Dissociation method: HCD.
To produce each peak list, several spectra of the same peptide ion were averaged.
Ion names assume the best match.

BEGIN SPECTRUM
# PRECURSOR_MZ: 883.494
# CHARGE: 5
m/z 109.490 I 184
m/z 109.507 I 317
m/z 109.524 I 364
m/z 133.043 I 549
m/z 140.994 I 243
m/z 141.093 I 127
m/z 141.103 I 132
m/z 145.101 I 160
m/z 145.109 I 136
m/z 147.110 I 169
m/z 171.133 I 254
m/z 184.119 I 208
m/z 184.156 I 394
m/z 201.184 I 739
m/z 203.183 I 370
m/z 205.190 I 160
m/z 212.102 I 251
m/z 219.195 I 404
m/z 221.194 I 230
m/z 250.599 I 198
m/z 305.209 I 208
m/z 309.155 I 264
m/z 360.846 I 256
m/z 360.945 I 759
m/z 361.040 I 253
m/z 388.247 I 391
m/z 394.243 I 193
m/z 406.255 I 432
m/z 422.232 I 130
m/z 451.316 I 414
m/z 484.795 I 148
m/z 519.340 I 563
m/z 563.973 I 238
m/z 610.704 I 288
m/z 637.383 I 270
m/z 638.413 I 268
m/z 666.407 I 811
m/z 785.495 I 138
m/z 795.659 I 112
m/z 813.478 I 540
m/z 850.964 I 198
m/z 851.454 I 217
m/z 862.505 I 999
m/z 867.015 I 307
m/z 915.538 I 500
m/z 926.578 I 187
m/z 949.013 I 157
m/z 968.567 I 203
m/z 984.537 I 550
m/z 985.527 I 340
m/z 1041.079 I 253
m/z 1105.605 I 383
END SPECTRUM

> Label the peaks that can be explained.
451.316 [y1], 637.383 [y2], 862.505 [y4], 867.015 [y9(2+)], 915.538 [y10(2+)], 610.704 [y10(3+)], 406.255 [b1], 519.340 [b2], 666.407 [b3], 813.478 [b4], 926.578 [b5], 850.964 [b12(2+)], 949.013 [b14(2+)], 984.537 [b15(2+)], 1041.079 [b16(2+)], 1105.605 [b17(2+)], 638.413 [a3], 212.102 [int PN], 309.155 [int PPN], 422.232 [int PPNI], 968.567 [int PPNINK[+304.2054]], 133.043 [imm C(cam)], 305.209 [intact tag], 851.454 [b12(2+) 13C]

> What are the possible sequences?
{"[+304.2054]-TLFFLSDDSTLRPVAIELTC[+57.0215]PPNINK[+304.2054]PQWK[+304.2054]": 0.99}